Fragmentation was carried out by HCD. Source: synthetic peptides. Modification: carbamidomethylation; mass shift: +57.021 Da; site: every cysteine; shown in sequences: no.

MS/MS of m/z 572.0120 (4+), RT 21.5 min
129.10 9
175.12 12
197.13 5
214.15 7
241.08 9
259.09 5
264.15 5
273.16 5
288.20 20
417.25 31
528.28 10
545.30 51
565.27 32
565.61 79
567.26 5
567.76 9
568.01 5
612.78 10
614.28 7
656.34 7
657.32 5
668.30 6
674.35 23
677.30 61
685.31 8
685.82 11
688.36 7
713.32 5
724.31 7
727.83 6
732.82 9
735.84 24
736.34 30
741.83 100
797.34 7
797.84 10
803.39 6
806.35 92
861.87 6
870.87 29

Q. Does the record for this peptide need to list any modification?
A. No, none to report.

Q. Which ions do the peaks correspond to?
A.
b12²⁺ 741.83
b13²⁺ 806.35
b11²⁺ 677.30
y4 545.30
y3 417.25
b14²⁺ 870.87
y5 674.35
y2 288.20
y1 175.12
b10²⁺ 612.78
y4-NH3 528.28
b13-NH3²⁺ 797.84
b12-H2O²⁺ 732.82
int. EE-H2O 241.08
b13-H2O²⁺ 797.34
y5-H2O 656.34
b11-H2O²⁺ 668.30
y6 803.39
b14-H2O²⁺ 861.87
y4-H2O²⁺ 264.15
y5-NH3 657.32
b6 713.32
y4²⁺ 273.16
int. EE 259.09
b5-NH3 567.26

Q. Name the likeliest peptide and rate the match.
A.
- DSQRPEPREEEEEEQELR - very strong, 99%

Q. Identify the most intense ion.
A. Peak at m/z 741.83, assigned b12²⁺: the first 12 residues (DSQRPEPREEEE), charge 2+.